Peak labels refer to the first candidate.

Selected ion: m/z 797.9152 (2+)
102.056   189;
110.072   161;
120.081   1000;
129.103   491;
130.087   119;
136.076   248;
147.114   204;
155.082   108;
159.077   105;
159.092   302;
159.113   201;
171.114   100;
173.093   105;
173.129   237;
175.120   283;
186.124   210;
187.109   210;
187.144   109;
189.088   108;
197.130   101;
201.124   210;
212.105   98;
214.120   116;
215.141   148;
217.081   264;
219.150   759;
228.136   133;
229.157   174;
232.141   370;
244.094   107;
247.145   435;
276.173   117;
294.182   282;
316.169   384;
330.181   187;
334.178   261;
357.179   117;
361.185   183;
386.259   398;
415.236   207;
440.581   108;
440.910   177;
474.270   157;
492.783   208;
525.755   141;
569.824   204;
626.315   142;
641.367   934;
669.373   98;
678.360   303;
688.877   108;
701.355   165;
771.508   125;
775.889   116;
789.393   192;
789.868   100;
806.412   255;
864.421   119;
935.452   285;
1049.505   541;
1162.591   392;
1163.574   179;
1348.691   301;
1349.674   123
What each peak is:
175.120  y1
232.141  y2
361.185  y3
474.270  y4
678.360  y6
806.412  y7
1049.505  y9
1162.591  y10
1348.691  y12
247.145  b2
334.178  b3
316.169  b3-H2O
415.236  b4-H2O
219.150  a2
159.113  VS-CO internal
187.109  VS internal
228.136  LN internal
244.094  NE internal
357.179  LNE internal
102.056  Imm-E
120.081  Imm-F
Likeliest peptide: FVSVLNEQGFIEGR - 0.99
Precursor mass error: +0.5 ppm
Share of listed intensity explained: 45%
Bonds covered: 10 of 13
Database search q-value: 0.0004
Protein's organism: Marchantia polymorpha
Observed mass: 1593.816 Da
Order not fixed by the main ion series: F1-V2, N6-E7, G9-F10

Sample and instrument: Biological source: Marchantia polymorpha. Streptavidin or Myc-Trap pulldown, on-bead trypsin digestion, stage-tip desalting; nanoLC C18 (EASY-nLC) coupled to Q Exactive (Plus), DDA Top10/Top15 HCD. Cleaved with trypsin. MS instrument: Q Exactive | fragmentation: HCD.